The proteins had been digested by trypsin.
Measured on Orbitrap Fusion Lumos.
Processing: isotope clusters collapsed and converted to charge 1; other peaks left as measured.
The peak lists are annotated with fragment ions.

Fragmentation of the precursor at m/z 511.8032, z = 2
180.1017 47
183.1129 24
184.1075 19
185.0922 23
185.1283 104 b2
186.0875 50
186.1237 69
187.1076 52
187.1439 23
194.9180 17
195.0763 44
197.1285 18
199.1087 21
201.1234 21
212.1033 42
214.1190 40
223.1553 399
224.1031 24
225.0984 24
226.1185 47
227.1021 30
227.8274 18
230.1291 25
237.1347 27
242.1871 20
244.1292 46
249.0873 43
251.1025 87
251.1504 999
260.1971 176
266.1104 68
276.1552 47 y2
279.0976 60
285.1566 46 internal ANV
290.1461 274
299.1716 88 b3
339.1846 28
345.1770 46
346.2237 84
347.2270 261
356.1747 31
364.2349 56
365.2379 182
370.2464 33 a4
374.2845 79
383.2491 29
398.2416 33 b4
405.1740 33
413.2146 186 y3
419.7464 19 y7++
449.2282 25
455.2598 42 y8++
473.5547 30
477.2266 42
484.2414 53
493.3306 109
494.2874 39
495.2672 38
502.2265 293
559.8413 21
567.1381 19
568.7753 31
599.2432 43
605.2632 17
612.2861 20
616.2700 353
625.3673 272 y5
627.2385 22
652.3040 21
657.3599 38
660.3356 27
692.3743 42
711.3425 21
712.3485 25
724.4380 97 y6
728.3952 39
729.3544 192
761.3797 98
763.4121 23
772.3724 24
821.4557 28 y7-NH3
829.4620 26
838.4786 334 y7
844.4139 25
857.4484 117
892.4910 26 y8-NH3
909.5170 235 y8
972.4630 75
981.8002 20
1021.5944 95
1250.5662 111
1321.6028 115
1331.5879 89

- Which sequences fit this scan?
  * IANVLVHEK: 99%

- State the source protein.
  Replication factor C subunit 3 (RFC3, P38629), residues 178 to 186.

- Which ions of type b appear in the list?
  b2, b3 and b4.

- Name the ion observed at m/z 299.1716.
  Peak at m/z 299.1716, assigned b3: the first 3 residues (IAN), charge 1+.

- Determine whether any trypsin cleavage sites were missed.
  No missed sites.